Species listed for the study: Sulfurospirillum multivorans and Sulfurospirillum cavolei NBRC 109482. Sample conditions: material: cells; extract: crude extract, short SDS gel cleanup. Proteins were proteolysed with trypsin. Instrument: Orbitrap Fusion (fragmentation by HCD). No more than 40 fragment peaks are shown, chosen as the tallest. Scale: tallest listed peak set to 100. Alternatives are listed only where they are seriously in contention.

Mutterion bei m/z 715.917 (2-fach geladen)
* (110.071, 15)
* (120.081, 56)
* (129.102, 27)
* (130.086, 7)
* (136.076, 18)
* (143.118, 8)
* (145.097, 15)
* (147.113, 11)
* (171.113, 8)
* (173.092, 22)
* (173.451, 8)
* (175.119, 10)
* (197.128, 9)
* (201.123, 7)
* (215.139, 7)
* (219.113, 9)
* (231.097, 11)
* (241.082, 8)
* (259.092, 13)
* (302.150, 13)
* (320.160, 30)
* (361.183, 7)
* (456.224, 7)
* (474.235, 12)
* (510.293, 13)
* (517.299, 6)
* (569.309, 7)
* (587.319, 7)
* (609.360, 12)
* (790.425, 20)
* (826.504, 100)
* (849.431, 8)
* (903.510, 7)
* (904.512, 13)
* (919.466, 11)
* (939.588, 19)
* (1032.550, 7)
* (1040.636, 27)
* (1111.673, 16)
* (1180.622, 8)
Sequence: TAFATLPVIAEVAK [0.99]
Molecular formula: C67H111N15O19
Theoretical neutral mass: 1429.8181 Da
Intensity explained: 71%
Protein's organism: Sulfurospirillum multivorans
Measured neutral mass: 1429.819 Da
Specificity: one end was not made by the enzyme
Ion assignments:
* (110.071, 15) "?"
* (120.081, 56) "immonium F"
* (129.102, 27) "y1-H2O"
* (130.086, 7) "y1-NH3"
* (136.076, 18) "?"
* (143.118, 8) "int. VA-CO"
* (145.097, 15) "a2"
* (147.113, 11) "y1"
* (171.113, 8) "int. VA"
* (173.092, 22) "b2"
* (173.451, 8) "?"
* (175.119, 10) "?"
* (197.128, 9) "int. PV"
* (201.123, 7) "y2-NH3"
* (215.139, 7) "int. TL"
* (219.113, 9) "int. AF"
* (231.097, 11) "?"
* (241.082, 8) "?"
* (259.092, 13) "?"
* (302.150, 13) "b3-H2O"
* (320.160, 30) "b3"
* (361.183, 7) "?"
* (456.224, 7) "?"
* (474.235, 12) "b5-H2O"
* (510.293, 13) "int. PVIAE"
* (517.299, 6) "y5"
* (569.309, 7) "?"
* (587.319, 7) "b6-H2O"
* (609.360, 12) "int. PVIAEV"
* (790.425, 20) "?"
* (826.504, 100) "y8"
* (849.431, 8) "?"
* (903.510, 7) "?"
* (904.512, 13) "?"
* (919.466, 11) "?"
* (939.588, 19) "y9"
* (1032.550, 7) "?"
* (1040.636, 27) "y10"
* (1111.673, 16) "y11"
* (1180.622, 8) "?"